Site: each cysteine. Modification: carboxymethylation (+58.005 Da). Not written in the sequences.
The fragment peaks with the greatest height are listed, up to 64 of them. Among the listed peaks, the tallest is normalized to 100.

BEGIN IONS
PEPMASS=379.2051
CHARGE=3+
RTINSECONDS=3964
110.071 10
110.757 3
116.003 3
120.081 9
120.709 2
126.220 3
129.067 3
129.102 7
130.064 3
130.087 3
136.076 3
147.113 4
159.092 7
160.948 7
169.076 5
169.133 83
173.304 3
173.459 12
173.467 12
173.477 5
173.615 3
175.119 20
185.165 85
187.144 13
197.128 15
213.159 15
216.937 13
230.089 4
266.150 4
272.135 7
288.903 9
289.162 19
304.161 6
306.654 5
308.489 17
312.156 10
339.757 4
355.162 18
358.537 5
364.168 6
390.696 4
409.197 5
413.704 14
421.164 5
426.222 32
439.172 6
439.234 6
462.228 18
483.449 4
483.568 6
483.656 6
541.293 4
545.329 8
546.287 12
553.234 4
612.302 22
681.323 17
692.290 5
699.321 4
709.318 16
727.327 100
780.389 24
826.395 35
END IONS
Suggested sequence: VLPVS(fo)WHNR
Conf.: fairly high
Next best: none close
Mods: formylation on S5; Chemical formula: C52H78N16O13; Theoretical neutral mass: 1134.5934 Da; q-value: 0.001; Protein: Lactadherin (Mfge8, P21956); Location: 445-453; Measured neutral mass: 1134.593 Da
Interpreted peaks:
- 175.12: y1 +R
- 289.16: y2 +N
- 426.22: y3 +H
- 612.30: y4 +W
- 306.65: y4++
- 727.33: y5 +S(fo)
- 364.17: y5++
- 826.40: y6 +V
- 413.70: y6++
- 462.23: y7++ +P
- 308.49: y7+++
- 213.16: b2 +VL
- 272.14: y2-NH3
- 409.20: y3-NH3
- 709.32: y5-H2O
- 355.16: y5-H2O++
- 185.17: a2
- 169.13: int(PV-CO)
- 197.13: int(PV)
- 312.16: int(PVS(fo))
- 421.16: int(S(fo)WH-H2O)
- 439.17: int(S(fo)WH)
- 110.07: immonium H
- 159.09: immonium W

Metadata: The sample was sourced from Mus musculus. Cleaved with trypsin. The mass spectrometer was Orbitrap Fusion.